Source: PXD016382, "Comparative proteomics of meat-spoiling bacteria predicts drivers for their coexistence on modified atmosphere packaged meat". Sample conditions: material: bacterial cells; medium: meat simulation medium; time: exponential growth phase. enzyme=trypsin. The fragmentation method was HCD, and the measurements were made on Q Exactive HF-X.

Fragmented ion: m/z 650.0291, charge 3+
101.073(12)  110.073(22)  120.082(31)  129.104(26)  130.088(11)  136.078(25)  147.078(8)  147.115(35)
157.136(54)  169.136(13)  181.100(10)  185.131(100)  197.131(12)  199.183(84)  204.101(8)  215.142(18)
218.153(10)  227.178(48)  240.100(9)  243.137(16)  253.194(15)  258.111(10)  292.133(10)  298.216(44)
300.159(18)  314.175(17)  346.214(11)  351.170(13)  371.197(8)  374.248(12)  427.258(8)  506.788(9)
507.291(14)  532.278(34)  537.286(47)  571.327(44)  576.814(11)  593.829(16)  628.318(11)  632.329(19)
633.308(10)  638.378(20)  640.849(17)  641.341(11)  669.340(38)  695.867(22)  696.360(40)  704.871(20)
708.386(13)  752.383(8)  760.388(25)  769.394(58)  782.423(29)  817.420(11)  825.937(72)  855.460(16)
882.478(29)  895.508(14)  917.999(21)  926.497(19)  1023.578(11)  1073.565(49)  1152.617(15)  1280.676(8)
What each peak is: 185.131 [b2], 199.183 [internal IL-CO], 825.937 [y14++], 769.394 [y13++], 157.136 [a2], 227.178 [internal IL], 298.216 [b3], 696.360 [y12-NH3++], 669.340 [y6], 147.115 [y1], 532.278 [y5], 782.423 [y7], 882.478 [y15++], 129.104 [y1-H2O], 760.388 [y13-H2O++], 695.867 [y12-H2O++], 110.073 [imm(H)], 917.999 [y16++], 704.871 [y12++], 632.329 [y11-NH3++], 215.142 [internal LE-CO], 243.137 [internal LE], 1152.617 [y10], 895.508 [y8], 101.073 [imm(Q)], 130.088 [y1-NH3], 346.214 [y3], 817.420 [y14-NH3++], 1023.578 [y9], 576.814 [y10++], 258.111 [internal EQ], 218.153 [y2], 240.100 [internal EQ-H2O], 371.197 [internal LEQ], 1280.676 [y11], 427.258 [internal AILE]
Candidates:
  IAILEQQEQILHGEQAK	0.99
Modified residues: none
Formula: C85H142N24O28
Precursor error: +11.8 ppm
Share of listed intensity explained: 67%
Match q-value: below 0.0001
Protein: MerR family transcriptional regulator (C122C_0043, A0A9Q3SYU5)
Protein positions: 84-100
Taxon: Leuconostoc gasicomitatum
Order taken from the database: G13-E14